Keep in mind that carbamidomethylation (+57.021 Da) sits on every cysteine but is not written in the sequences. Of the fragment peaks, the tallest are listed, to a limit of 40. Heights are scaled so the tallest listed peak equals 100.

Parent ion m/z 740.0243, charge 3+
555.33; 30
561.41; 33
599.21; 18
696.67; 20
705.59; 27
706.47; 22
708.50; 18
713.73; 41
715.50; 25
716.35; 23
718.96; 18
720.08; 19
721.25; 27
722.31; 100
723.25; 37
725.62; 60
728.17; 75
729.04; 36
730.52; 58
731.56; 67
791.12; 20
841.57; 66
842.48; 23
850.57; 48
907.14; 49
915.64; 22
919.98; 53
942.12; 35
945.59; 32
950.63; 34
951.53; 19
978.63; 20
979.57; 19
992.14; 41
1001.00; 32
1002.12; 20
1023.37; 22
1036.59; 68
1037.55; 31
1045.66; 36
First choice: RGDREESFSSSTASTTLSTAK [90%]
Modifications: none
Chemical formula: C89H148N28O38
Bond coverage: 7 of 20
Precursor neutral mass: 2217.051 Da
Matched peaks: y7 at 721.25, b16^2 at 850.57, b17^2 at 907.14, y18^2 at 945.59, b18^2 at 950.63, b19^2 at 1001.00, b20^2 at 1036.59

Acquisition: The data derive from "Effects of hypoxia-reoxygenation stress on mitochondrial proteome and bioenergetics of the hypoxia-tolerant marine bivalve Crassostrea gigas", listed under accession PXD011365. The sample is from Magallana gigas. Experimental condition: material: gill mitochondria; extract: phosphoprotein-enriched mitochondrial proteins. The peptides come from proteins digested with trypsin. Fragment tolerance: 0.5 m/z.